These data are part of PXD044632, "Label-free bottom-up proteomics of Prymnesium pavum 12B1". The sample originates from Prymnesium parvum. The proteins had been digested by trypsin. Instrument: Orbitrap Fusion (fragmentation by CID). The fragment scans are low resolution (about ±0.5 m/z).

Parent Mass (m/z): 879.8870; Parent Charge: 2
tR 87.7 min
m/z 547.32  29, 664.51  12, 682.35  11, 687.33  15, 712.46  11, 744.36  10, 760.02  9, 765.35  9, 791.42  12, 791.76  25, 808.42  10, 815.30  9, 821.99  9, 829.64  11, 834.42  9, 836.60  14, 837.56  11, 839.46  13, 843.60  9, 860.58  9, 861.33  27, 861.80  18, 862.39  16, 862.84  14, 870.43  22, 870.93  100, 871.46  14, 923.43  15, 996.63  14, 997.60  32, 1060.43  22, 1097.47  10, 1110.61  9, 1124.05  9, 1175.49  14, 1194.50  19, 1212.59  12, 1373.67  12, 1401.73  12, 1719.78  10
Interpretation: EGYAYDHNFDWTLK, strong
Modifications: none
Chemical formula: C82H107N19O25
Monoisotopic mass: 1757.7686 Da
Precursor mass error: -5.2 ppm
Backbone bonds with an ion: 6 of 13
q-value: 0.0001
Precursor neutral mass: 1757.759 Da
Order not fixed by the main ion series: G2-Y5, N8-F9, W11-K14
Assigned peaks: 547.32 y(4), 791.42 y(6)-H2O, 815.30 y(13) 2+, 870.93 parent-H2O 2+, 923.43 y(7), 1060.43 y(8), 1097.47 b(9), 1175.49 y(9), 1194.50 b(10)-H2O, 1212.59 b(10)